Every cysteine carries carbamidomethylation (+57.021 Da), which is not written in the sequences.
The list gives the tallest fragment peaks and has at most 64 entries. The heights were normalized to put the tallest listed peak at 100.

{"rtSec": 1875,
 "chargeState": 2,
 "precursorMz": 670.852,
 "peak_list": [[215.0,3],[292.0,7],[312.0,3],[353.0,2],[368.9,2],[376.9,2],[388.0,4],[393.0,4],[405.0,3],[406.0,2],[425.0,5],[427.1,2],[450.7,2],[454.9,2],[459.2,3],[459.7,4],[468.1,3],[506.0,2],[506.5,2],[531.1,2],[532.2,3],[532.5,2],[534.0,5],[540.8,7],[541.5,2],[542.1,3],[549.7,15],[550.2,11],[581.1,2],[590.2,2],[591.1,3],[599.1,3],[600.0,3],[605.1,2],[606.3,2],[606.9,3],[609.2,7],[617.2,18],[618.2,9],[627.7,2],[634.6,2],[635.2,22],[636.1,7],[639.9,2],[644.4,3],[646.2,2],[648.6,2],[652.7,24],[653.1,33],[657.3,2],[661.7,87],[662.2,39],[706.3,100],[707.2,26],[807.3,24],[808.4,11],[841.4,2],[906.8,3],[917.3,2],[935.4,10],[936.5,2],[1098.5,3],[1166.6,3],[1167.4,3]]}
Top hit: EIYQTPPSLHR
Estimated confidence: secure
PTMs: none
Cleavages seen: 8 of 10
Measured neutral mass: 1339.689 Da
Peak identities:
215.0,a2+
312.0,y2+
388.0,b3-H2O+
425.0,y3+
468.1,y8++
506.0,a4+
534.0,b4+
549.7,y9++
591.1,y5-H2O+
609.2,y5+
617.2,b5-H2O+
635.2,b5+
636.1,b5+ iso1
661.7,p-H2O++
706.3,y6+
707.2,y6+ iso1
807.3,y7+
808.4,y7+ iso1
917.3,y8-H2O+
935.4,y8+
936.5,y8+ iso1
1098.5,y9+
1166.6,b10+

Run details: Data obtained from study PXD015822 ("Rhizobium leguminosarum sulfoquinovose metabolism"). Source species: Rhizobium cf. leguminosarum. Recorded for this sample: material: whole cell lysate; treatment: sulfoquinovose. The protease used was trypsin. Fragmentation was carried out by CID, with LTQ Orbitrap Elite as the instrument. The fragment scans are low resolution (about ±0.5 m/z).